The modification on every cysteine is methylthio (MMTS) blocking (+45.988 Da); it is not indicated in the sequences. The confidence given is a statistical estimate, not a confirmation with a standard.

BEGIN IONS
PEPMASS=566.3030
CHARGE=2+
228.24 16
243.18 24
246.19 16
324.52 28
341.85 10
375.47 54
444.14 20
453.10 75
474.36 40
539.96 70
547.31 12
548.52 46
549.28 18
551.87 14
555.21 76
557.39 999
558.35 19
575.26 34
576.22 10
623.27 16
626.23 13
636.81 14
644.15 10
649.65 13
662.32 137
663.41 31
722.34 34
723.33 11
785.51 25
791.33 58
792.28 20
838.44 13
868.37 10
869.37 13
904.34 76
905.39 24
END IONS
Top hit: QVLESTVEAR
How sure: 0.99
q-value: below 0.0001
Protein match: Ribosome-binding protein 1 (BEMITA_LOCUS13219, A0A9P0F936)
Measured neutral mass: 1130.591 Da
Order not fixed by the main ion series: Q1-V2, E8-R10
Peak annotations:
662.32: y6
904.34: y8
791.33: y7
375.47: y3
474.36: y4
575.26: y5
663.41: y6 13C
905.39: y8 13C
792.28: y7 13C
576.22: y5 13C

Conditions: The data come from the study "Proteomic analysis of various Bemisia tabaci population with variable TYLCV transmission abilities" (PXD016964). Sample source (organism): Bemisia tabaci. Sample details: material: whole adult insects; medium: cotton seedlings. Proteins were cut into peptides with trypsin. MS instrument: LTQ Orbitrap Velos. Expect fragment mass errors of up to 0.5 m/z.